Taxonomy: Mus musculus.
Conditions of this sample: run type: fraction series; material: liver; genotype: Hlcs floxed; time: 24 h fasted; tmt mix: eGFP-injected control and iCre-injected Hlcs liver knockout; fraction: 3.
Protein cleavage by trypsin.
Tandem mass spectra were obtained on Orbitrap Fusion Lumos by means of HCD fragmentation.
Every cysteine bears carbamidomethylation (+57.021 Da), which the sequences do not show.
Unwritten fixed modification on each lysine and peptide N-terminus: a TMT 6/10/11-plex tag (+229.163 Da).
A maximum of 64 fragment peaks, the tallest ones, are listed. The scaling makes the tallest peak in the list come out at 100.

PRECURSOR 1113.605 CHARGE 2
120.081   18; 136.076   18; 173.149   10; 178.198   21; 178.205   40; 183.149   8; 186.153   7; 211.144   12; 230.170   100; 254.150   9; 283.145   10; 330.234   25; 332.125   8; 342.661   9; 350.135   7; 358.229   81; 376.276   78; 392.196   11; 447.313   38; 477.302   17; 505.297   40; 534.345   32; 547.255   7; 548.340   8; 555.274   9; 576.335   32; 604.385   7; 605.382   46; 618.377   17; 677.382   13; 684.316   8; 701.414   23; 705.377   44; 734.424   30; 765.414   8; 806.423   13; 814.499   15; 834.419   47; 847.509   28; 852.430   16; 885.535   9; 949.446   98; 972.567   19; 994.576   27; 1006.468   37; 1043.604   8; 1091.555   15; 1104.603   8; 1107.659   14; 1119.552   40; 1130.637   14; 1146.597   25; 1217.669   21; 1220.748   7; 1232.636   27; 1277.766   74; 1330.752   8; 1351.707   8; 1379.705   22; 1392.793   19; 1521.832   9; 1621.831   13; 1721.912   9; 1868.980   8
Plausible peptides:
1) QFAEEN(+0.98)GLLFLEASAK (99%)
Molecular formula: C96[13C]8H162N20[15N]2O31 | Protein: Ras-related protein Rab-14 (Rab14, Q91V41) | Order not fixed by the main ion series: none
Fragment assignments:
376.276  y1 +K
447.313  y2 +A
534.345  y3 +S
605.382  y4 +A
734.424  y5 +E
847.509  y6 +L
994.576  y7 +F
1107.659  y8 +L
1220.748  y9 +L
1277.766  y10 +G
1392.793  y11 +N(+0.98)
1521.832  y12 +E
1721.912  y14 +AE
1868.980  y15 +F
358.229  b1 +Q
505.297  b2 +F
576.335  b3 +A
705.377  b4 +E
834.419  b5 +E
949.446  b6 +N(+0.98)
1006.468  b7 +G
1119.552  b8 +L
1232.636  b9 +L
1379.705  b10 +F
1621.831  b12 +LE
330.234  a1
477.302  a2
548.340  a3
677.382  a4
806.423  a5
1091.555  a8
1351.707  a10
1104.603  p-H2O^2+
120.081  Imm-F
230.170  tag ion